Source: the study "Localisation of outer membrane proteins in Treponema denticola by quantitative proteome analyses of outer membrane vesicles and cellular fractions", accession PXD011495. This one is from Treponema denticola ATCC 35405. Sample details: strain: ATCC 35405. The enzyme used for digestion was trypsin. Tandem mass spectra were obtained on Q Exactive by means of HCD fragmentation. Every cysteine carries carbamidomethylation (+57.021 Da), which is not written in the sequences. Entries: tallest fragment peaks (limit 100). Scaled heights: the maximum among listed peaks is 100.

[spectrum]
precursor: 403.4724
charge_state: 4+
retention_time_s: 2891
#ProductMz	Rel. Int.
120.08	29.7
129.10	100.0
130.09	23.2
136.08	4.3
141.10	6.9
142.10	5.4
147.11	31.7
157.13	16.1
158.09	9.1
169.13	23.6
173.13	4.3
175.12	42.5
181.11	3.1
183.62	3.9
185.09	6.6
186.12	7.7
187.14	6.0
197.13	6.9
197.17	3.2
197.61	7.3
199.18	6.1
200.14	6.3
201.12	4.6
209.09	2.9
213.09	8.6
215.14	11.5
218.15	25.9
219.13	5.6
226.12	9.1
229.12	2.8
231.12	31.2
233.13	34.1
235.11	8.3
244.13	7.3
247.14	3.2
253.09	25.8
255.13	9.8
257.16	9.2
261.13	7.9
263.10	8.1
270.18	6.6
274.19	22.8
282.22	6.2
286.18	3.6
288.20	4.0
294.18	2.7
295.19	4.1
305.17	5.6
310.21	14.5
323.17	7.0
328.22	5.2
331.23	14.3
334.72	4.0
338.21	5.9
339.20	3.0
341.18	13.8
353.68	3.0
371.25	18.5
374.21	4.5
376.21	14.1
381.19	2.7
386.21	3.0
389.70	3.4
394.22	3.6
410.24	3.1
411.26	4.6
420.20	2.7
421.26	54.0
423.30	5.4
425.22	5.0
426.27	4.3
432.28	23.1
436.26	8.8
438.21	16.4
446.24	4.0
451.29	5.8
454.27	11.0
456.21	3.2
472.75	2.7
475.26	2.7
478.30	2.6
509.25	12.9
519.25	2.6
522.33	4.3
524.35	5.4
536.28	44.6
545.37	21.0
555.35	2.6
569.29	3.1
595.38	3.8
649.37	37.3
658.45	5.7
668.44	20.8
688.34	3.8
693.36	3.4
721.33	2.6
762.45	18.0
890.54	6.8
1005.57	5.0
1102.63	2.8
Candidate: AGKHDPDKIIDFVR (99%)
Modified residues: none
Chemical formula: C72H115N21O21
Monoisotopic mass: 1609.8576 Da
Intensity explained: 35%
Bond coverage: 11 of 13
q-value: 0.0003
Protein's organism: Treponema denticola
Explained peaks: b3-H2O^2 120.08 | y1-NH3 158.09 | y1 175.12 | b4^2 197.61 | b5^2 255.13 | b3 257.16 | y2 274.19 | int(PDK) 341.18 | b4-H2O 376.21 | int(KHD) 381.19 | b4 394.22 | y3 421.26 | b8^2 425.22 | int(GKHD) 438.21 | int(PDKI) 454.27 | int(DPDK) 456.21 | b9-H2O^2 472.75 | int(IDFV) 475.26 | b5 509.25 | y4-NH3 519.25 | y4 536.28 | y5 649.37 | b7 721.33 | y6 762.45 | y7 890.54 | y8 1005.57 | y9 1102.63